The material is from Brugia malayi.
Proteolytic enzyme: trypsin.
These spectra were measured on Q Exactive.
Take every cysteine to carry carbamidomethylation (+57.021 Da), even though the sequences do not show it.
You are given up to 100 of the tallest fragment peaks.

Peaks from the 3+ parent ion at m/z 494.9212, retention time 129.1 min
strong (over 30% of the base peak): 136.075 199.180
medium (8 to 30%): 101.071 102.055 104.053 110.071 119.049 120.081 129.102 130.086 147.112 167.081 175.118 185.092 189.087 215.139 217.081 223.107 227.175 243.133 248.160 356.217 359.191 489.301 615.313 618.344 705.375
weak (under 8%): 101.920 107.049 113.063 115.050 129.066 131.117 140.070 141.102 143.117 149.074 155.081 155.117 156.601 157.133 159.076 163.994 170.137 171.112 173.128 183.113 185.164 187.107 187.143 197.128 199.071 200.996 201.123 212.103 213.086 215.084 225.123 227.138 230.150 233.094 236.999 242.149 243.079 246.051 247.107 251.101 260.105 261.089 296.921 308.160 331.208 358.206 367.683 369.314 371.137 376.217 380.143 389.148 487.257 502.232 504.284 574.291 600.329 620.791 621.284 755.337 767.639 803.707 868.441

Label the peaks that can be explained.
y1 +K 147.112, y2 +T 248.160, y3 +Q 376.217, y4 +L 489.301, y5 +E 618.344, y6 +S 705.375, y7 +Y 868.441, b2 +LL 227.175, b3 +E 356.217, b4 +M 487.257, b5 +Q 615.313, y1-H2O 129.102, y1-NH3 130.086, y2-H2O 230.150, y3-H2O 358.206, y3-NH3 359.191, y5-H2O 600.329, a2 199.180, SE-CO internal 189.087, SE-H2O internal 199.071, LE-CO internal 215.139, SE internal 217.081, YS-CO internal 223.107, LE-H2O internal 225.123, EM-CO internal 233.094, LQ internal 242.149, EM-H2O internal 243.079, LE internal 243.133, YS internal 251.101, MQ internal 260.105, EM internal 261.089, EMQ-H2O internal 371.137, YSE internal 380.143, EMQ internal 389.148, LEMQ internal 502.232, immonium Q 101.071, immonium E 102.055, immonium M 104.053, immonium Y 136.075

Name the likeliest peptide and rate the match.
LLEMQYSELQTK
Chance of being right: 0.99

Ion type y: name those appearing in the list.
y1, y2, y3, y4, y5, y6 and y7.